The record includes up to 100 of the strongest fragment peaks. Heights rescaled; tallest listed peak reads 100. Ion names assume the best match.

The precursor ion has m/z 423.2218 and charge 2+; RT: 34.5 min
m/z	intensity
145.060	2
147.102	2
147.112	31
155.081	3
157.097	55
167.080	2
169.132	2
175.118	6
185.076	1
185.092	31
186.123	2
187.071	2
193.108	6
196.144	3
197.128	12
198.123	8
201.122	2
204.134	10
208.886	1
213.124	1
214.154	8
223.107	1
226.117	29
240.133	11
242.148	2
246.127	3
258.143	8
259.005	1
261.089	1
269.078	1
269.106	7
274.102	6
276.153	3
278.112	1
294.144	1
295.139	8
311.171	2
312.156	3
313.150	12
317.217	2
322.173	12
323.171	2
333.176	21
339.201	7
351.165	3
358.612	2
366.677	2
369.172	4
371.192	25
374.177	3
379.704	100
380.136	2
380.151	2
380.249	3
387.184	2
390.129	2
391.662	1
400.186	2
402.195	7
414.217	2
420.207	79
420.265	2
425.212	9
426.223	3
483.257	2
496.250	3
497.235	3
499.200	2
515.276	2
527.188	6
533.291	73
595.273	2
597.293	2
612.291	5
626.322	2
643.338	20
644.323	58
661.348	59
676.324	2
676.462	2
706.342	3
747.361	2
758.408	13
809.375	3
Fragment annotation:
y1 +K	147.112
y2 +E	276.153
y3 +G	333.176
y4 +S	420.207
y5 +I	533.291
y6 +Q	661.348
y7 +P	758.408
y7^2	379.704
b2 +SP	185.092
b3 +Q	313.150
y2-H2O	258.143
y4-H2O	402.195
y5-H2O	515.276
y6-H2O	643.338
y6-NH3	644.323
y6-H2O^2	322.173
y7-NH3^2	371.192
b2-H2O	167.080
b3-H2O	295.139
a2	157.097
parent-H2O^2	414.217
int SG	145.060
int GE	187.071
int PQ-CO	198.123
int IS	201.122
int QI-CO	214.154
int PQ	226.117
int QI	242.148
int SGE	274.102
int PQI	339.201
int ISGE	387.184
int PQISG	483.257
Matches:
1) SPQISGEK [firm]
Formula: C35H60N10O14
Matched intensity: 81%
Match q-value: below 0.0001
Protein's organism: Bdellovibrio bacteriovorus
Order not shown by the fragments: none

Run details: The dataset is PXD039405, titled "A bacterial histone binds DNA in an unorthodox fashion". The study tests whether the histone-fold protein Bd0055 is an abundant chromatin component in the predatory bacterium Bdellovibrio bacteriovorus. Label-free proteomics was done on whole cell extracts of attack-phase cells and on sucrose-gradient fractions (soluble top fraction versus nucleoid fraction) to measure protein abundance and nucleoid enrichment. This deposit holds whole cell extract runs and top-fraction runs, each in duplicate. Whole cell extracts or sucrose-gradient fractions digested with LysC/trypsin (iST PreOmics kit); nano-LC C18 with DMSO/formic acid gradients; data-dependent positive mode on Q Exactive (HCD) or LTQ Orbitrap Velos (CID); MaxQuant label-free quantification. Proteins were subjected to digestion with trypsin. Fragmentation type: HCD.